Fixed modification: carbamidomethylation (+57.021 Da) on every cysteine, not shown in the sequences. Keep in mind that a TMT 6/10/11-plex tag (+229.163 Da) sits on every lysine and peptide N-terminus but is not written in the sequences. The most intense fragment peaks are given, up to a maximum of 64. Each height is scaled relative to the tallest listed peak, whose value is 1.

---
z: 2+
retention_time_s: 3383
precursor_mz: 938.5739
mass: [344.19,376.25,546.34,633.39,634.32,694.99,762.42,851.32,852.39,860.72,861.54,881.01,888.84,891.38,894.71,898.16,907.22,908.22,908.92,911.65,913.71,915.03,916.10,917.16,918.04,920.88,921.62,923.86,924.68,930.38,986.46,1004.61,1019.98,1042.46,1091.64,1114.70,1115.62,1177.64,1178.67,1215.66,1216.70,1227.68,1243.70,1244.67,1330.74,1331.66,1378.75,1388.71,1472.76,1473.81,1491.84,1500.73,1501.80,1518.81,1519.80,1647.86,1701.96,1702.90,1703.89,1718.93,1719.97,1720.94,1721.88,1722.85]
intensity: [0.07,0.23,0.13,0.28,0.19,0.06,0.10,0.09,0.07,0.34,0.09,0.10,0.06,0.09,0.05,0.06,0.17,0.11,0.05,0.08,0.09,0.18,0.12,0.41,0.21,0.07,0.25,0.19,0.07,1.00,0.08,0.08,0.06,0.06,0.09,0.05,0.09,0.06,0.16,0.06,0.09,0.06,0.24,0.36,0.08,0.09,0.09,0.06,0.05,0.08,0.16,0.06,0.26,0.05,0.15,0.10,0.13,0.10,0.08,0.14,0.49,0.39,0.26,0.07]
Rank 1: RLTVSSLQESGLK
Est. probability: 99%
Modifications: only the fixed ones
Molecular formula: C76[13C]8H148N20[15N]2O25
Monoisotopic mass: 1875.1195 Da
Bonds covered: 5 of 12
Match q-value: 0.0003
From protein: Filamin-A (FLNA, P21333)
Location: 2334-2346
Taxon: Homo sapiens
Precursor neutral mass: 1875.133 Da
Stretches of unproven order: R1-V4, S5-Q8, G11-L12
Annotated peaks: 376.25 y1; 546.34 y3; 633.39 y4; 762.42 y5; 1177.64 y9; 1114.70 b8; 1243.70 b9; 1330.74 b10; 1500.73 b12; 1473.81 y12-NH3; 1215.66 a9; 930.38 precursor-NH3²⁺

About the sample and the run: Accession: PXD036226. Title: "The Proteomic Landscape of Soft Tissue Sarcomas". Sample species: Homo sapiens. Proteomic profiling of formalin-fixed paraffin-embedded tumour specimens from 321 soft tissue sarcoma patients across 11 histological subtypes, to find molecular subgroups and prognostic signatures. Samples were multiplexed with TMT 11-plex alongside a pooled reference channel and fractionated, so each run holds a mix of patients. FFPE deparaffinisation, heat lysis, FASP trypsin digestion, TMT 11-plex labelling with pooled reference (131C), high-pH reversed-phase fractionation into 10 fractions, nanoLC on C18 50 cm, Orbitrap Fusion Lumos SPS-MS3. Recorded for this sample: material: formalin-fixed paraffin-embedded tumour tissue; clinical group: soft tissue sarcoma; mixed: 10 sarcoma patient samples plus pooled reference; fraction: high-pH fraction 04. The protease here was trypsin. MS instrument: Orbitrap Fusion Lumos | fragmentation: CID. Expect fragment mass errors of up to 0.5 m/z.